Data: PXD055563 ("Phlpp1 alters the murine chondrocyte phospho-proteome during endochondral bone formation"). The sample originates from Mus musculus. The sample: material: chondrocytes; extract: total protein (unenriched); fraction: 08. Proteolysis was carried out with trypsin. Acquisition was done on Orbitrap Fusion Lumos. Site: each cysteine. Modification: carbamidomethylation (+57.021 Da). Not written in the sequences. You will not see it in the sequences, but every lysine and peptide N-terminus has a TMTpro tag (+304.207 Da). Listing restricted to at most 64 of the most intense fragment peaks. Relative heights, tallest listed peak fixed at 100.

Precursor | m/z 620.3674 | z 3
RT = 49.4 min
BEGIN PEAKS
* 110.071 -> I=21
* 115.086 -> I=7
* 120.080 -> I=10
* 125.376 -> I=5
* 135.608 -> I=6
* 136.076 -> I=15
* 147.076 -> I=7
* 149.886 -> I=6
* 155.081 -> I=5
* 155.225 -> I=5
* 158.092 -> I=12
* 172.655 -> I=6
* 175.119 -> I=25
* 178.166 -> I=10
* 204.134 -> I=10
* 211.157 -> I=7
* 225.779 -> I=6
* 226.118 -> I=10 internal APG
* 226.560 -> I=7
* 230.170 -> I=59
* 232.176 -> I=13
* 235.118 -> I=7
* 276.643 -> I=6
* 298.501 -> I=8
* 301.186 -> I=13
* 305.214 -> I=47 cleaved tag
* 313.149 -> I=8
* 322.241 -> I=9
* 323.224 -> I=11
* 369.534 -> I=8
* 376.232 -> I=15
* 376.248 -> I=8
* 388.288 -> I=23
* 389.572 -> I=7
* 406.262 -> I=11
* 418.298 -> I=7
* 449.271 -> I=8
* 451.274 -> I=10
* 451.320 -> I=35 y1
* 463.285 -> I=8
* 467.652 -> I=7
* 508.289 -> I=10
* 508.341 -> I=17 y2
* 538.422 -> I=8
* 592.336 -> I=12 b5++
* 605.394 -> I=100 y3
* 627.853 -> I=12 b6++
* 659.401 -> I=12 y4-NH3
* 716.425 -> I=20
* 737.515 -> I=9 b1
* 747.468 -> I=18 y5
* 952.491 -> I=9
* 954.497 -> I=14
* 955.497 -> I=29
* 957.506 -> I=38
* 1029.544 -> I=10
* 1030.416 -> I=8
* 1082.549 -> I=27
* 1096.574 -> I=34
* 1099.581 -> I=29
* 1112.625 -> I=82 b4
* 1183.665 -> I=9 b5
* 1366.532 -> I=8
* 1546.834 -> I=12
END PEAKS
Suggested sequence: KEMDAAPGK (0.99)
Modifications: only the fixed ones
Formula: C63[13C]21H142N14[15N]6O23S
Precursor mass error: -0.0 ppm
Intensity explained: 35%
Bonds covered: 6 of 8
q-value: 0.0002
Source protein: Protein SDA1 homolog (Sdad1, Q80UZ2)
Residues: 566-574
Taxon: Mus musculus
Residues the ladder does not order: E2-D4